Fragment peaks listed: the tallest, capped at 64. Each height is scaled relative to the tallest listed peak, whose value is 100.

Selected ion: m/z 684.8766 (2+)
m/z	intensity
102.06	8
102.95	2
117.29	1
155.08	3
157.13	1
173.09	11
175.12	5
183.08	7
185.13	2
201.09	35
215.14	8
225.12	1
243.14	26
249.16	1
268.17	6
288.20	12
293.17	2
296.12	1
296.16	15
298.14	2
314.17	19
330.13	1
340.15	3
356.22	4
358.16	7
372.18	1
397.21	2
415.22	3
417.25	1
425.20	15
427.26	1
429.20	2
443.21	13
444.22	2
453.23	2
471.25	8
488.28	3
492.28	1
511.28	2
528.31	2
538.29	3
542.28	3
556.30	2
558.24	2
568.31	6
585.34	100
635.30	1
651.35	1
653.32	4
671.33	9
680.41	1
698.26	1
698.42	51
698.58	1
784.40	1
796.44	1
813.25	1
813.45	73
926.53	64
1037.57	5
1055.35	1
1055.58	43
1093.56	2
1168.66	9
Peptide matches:
  EALELDIPAELR [high, 99%]
Modified residues: none
Elemental formula: C60H101N15O21
Calculated mass: 1367.7296 Da
Error: +6.6 ppm
Backbone bonds with an ion: 10 of 11
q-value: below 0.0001
Protein: Pyruvate:ferredoxin oxidoreductase (poR, Q726T1)
Location: 896-907
Protein's organism: Nitratidesulfovibrio vulgaris
Precursor neutral mass: 1367.739 Da
Order not shown by the fragments: E1-A2
Ion assignments:
- 585.34: y5
- 813.45: y7
- 926.53: y8
- 698.42: y6
- 1055.58: y9
- 201.09: b2
- 243.14: internal LE
- 314.17: b3
- 296.16: b3-H2O
- 425.20: b4-H2O
- 443.21: b4
- 288.20: y2
- 173.09: a2
- 1168.66: y10
- 671.33: b6
- 102.06: a1
- 471.25: internal LELD
- 215.14: internal LE-CO
- 183.08: b2-H2O
- 358.16: internal ELD
- 568.31: y5-NH3
- 1037.57: y9-H2O
- 175.12: y1
- 356.22: internal LEL
- 653.32: b6-H2O
- 538.29: b5-H2O
- 415.22: a4
- 340.15: internal ELD-H2O
- 488.28: y4
- 185.13: internal AL
- 397.21: internal DIPA
- 556.30: b5
- 298.14: internal PAE
- 528.31: a5
- 417.25: y3
- 225.12: internal LE-H2O
- 157.13: internal AL-CO
- 427.26: internal ALEL
- 680.41: y6-H2O

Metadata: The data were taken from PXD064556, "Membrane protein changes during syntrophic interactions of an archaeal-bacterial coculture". Species listed for the study: Nitratidesulfovibrio vulgaris str. Hildenborough and Methanococcus maripaludis S2. Sample details: material: whole cells; medium: CCMA medium, anaerobic, 37 °C; time: stationary phase. Protein cleavage by trypsin. Instrument: Orbitrap Exploris 480; fragmentation: HCD.